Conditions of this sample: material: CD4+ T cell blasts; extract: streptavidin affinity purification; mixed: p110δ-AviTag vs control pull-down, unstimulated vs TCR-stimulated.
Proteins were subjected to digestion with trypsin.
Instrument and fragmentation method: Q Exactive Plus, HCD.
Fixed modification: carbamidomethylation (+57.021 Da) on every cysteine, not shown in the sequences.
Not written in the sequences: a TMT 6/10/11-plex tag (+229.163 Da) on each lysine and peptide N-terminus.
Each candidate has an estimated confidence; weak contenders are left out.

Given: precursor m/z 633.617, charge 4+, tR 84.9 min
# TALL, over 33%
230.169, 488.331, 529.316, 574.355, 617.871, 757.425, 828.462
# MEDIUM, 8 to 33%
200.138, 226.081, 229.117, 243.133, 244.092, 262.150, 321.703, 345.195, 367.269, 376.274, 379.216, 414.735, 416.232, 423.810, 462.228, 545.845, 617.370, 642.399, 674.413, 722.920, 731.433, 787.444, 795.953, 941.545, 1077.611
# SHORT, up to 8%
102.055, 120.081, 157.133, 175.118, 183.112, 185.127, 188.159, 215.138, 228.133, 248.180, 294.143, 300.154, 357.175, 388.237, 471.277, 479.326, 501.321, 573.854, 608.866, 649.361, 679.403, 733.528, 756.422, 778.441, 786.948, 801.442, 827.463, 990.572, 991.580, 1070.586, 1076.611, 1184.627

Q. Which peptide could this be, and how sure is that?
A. DAILDALENLSGDELKK, 99%

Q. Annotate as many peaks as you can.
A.
102.055,immonium E
157.133,internal AI-CO
185.127,internal AI
200.138,internal NL-CO
215.138,internal LE-CO
226.081,internal EN-H2O
228.133,internal NL
229.117,internal LD
230.169,intact tag
243.133,internal LE
244.092,internal EN
300.154,internal LDA
345.195,b1
357.175,internal LEN
367.269,y2++
376.274,y1
388.237,a2
416.232,b2
423.810,y3++
479.326,y4-H2O++
488.331,y4++
501.321,a3
529.316,b3
545.845,y5++
574.355,y6++
608.866,y7-H2O++
617.871,y7++
642.399,b4
674.413,y8++
722.920,y9-NH3++
731.433,y9++
733.528,y2
757.425,b5
786.948,y10-H2O++
787.444,y10-NH3++
795.953,y10++
828.462,b6
941.545,b7
1070.586,b8
1184.627,b9